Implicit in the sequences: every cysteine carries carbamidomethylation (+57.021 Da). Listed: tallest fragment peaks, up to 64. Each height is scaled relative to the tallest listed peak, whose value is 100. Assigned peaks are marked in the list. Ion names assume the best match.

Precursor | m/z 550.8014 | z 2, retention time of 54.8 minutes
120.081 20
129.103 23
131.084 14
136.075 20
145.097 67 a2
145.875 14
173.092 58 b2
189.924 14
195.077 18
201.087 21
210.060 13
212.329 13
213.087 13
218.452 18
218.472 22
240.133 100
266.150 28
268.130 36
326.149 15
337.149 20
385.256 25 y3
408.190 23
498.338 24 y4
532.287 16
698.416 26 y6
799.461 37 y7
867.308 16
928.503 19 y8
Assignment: TAETAELPLR
Match confidence: confident, 99%
Modifications: none; Theoretical neutral mass: 1099.5873 Da; Mass error: +0.8 ppm

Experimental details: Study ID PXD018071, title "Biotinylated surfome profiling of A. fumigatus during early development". The sample originates from Aspergillus fumigatus CEA10. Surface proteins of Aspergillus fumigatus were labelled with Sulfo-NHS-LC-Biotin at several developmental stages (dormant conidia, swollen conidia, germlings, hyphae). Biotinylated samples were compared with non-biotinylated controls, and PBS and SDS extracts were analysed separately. Protease: trypsin. Measured on Q Exactive HF.